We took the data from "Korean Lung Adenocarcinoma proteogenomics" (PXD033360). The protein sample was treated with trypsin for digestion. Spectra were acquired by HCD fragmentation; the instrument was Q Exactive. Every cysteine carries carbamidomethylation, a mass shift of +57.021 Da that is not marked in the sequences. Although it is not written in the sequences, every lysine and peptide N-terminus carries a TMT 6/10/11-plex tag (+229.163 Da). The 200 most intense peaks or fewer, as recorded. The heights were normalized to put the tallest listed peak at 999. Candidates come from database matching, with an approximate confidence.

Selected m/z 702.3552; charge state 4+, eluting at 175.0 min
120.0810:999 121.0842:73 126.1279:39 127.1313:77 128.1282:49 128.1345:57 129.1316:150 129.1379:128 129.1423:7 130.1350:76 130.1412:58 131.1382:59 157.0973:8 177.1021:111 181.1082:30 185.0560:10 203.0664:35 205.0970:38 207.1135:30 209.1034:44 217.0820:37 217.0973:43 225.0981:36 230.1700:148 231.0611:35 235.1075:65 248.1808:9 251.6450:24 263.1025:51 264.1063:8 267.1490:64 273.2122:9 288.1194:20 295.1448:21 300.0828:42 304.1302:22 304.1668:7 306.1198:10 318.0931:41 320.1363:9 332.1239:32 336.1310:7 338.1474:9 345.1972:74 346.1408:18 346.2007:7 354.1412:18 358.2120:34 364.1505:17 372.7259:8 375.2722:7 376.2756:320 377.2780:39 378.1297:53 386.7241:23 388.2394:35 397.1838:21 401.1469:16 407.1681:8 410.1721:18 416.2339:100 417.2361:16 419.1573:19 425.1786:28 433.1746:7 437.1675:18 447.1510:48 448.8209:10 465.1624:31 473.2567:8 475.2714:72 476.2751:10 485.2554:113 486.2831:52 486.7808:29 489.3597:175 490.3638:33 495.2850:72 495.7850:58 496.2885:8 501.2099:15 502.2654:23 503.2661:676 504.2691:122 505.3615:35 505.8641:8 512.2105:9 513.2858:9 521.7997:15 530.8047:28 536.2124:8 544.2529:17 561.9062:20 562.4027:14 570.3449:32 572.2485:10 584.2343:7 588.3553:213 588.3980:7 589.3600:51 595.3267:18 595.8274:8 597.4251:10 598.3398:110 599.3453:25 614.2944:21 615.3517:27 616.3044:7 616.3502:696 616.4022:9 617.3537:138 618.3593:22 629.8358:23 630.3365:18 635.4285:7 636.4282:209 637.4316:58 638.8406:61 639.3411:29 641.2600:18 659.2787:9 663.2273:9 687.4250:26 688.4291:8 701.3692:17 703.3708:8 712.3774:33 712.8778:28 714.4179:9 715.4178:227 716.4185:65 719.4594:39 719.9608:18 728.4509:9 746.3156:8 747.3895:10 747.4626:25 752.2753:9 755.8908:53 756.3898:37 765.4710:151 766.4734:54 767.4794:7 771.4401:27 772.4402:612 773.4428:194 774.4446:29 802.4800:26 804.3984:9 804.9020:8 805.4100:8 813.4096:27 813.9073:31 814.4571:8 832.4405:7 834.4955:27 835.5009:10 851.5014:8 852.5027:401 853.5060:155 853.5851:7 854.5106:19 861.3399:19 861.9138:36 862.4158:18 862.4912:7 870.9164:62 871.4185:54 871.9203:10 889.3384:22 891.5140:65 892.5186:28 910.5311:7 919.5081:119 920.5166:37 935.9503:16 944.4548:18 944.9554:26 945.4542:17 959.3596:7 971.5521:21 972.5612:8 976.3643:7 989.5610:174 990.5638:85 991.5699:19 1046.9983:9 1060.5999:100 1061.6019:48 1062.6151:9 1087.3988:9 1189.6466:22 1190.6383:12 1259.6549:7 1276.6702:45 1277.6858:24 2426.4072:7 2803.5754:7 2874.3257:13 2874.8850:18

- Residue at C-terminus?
  The residue is lysine (K).

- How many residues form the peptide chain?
  Residue count: 21.

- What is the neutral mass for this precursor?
  By the relation M = (m/z − 1.00728) × 4, M is 2805.392 Da.

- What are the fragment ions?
  y1 +K at 376.2756; y2 +L at 489.3597; y3 +F at 636.4282; y4 +E at 765.4710; y5 +S at 852.5027; y6 +H at 989.5610; y6^2 at 495.2850; y7 +A at 1060.5999; y7^2 at 530.8047; y8 +E at 1189.6466; y8^2 at 595.3267; y9 +S at 1276.6702; y9^2 at 638.8406; y10^2 +F at 712.3774; y11^2 +S at 755.8908; y12^2 +D at 813.4096; y13^2 +D at 870.9164; y14^2 +F at 944.4548; y20^4 at 616.3044; b1 +D at 345.1972; b2 +A at 416.2339; b3 +S at 503.2661; b4 +I at 616.3502; b5 +V at 715.4178; b6 +G at 772.4402; b7 +F at 919.5081; y4-H2O at 747.4626; y5-H2O at 834.4955; y6-H2O at 971.5521; y6-H2O^2 at 486.2831; y7-H2O^2 at 521.7997; y9-NH3 at 1259.6549; y9-H2O^2 at 629.8358; y12-H2O^2 at 804.3984; y13-H2O^2 at 861.9138; b3-H2O at 485.2554; b4-H2O at 598.3398; a2 at 388.2394; a3 at 475.2714; a4 at 588.3553; a5 at 687.4250; a7 at 891.5140; VG internal at 157.0973; GF-CO internal at 177.1021; AH-CO internal at 181.1082; DS-H2O internal at 185.0560; DS internal at 203.0664; GF internal at 205.0970; SF-CO internal at 207.1135; AH internal at 209.1034; SE internal at 217.0820; SF-H2O internal at 217.0973; HS internal at 225.0981; DD internal at 231.0611; SF internal at 235.1075; FD internal at 263.1025; FF-CO internal at 267.1490; SEA internal at 288.1194; FF internal at 295.1448; DDS-H2O internal at 300.0828; VGF internal at 304.1668; DDS internal at 318.0931; EAH-H2O internal at 320.1363; HSE-H2O internal at 336.1310; EAH internal at 338.1474; FSE-H2O internal at 346.1408; HSE internal at 354.1412; FSE internal at 364.1505; FDD internal at 378.1297; FFD internal at 410.1721; SEAH internal at 425.1786; DSFS internal at 437.1675; FDDS internal at 465.1624; HSEF internal at 501.2099; immonium F at 120.0810; cleaved tag at 230.1700; tag reporter at 126.1279; tag reporter at 127.1313; tag reporter at 128.1282; tag reporter at 128.1345; tag reporter at 129.1316; tag reporter at 129.1379; tag reporter at 129.1423; tag reporter at 130.1350; tag reporter at 130.1412; tag reporter at 131.1382; immonium F M+1 at 121.0842; FD internal M+1 at 264.1063; b1 M+1 at 346.2007; y1 M+1 at 377.2780; b2 M+1 at 417.2361; a3 M+1 at 476.2751; y6-H2O^2 M+1 at 486.7808; y2 M+1 at 490.3638; y6^2 M+1 at 495.7850; y6^2 M+2 at 496.2885; b3 M+1 at 504.2691; a4 M+1 at 589.3600; y8^2 M+1 at 595.8274; b4-H2O M+1 at 599.3453; b4 M+1 at 617.3537; b4 M+2 at 618.3593; y9-H2O^2 M+1 at 630.3365; y3 M+1 at 637.4316; y9^2 M+1 at 639.3411; a5 M+1 at 688.4291; y10^2 M+1 at 712.8778; b5 M+1 at 716.4185; y11^2 M+1 at 756.3898; y4 M+1 at 766.4734; y4 M+2 at 767.4794; b6 M+1 at 773.4428; b6 M+2 at 774.4446; y12-H2O^2 M+1 at 804.9020; y12-H2O^2 M+2 at 805.4100; y12^2 M+1 at 813.9073; y5-H2O M+1 at 835.5009; y5 M+1 at 853.5060; y5 M+2 at 854.5106; y13-H2O^2 M+1 at 862.4158; y13^2 M+1 at 871.4185; y13^2 M+2 at 871.9203; a7 M+1 at 892.5186; b7 M+1 at 920.5166; y14^2 M+1 at 944.9554; y14^2 M+2 at 945.4542; y6-H2O M+1 at 972.5612; y6 M+1 at 990.5638; y6 M+2 at 991.5699; y7 M+1 at 1061.6019

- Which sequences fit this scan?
  DASIVGFFDDSFSEAHSEFLK
P(correct): 99%